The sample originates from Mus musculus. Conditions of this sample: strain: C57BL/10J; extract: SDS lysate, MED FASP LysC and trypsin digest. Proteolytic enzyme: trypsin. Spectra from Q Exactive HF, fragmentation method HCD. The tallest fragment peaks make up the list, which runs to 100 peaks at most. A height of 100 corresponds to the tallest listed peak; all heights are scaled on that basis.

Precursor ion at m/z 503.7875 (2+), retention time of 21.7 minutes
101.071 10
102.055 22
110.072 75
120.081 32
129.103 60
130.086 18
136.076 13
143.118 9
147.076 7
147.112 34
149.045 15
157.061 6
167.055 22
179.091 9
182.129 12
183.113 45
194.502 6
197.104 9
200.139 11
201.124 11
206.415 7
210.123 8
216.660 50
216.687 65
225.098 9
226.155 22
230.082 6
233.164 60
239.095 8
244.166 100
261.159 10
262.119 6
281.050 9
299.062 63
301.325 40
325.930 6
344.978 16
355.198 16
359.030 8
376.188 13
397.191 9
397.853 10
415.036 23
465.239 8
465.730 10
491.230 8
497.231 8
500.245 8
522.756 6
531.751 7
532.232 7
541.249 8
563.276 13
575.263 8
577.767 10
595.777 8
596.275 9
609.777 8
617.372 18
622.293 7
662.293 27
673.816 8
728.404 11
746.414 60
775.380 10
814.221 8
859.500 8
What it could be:
1. FLEVTRNK (very high)
Mods: none
Molecular formula: C45H75N13O13
Calculated monoisotopic mass: 1005.5607 Da
Cleavages seen: 5 of 7
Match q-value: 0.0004
From protein: Ankyrin repeat domain-containing protein 53 (Ankrd53, Q3V0J4)
Residues: 396-403
Protein's organism: Mus musculus
Precursor neutral mass: 1005.560 Da
Order not fixed by the main ion series: V4-R6
Labelled peaks: 147.112 is y(1) | 617.372 is y(5) | 859.500 is y(7) | 261.159 is b(2) | 746.414 is b(6) | 129.103 is y(1)-H2O | 130.086 is y(1)-NH3 | 728.404 is b(6)-H2O | 233.164 is a(2) | 102.055 is Imm-E | 120.081 is Imm-F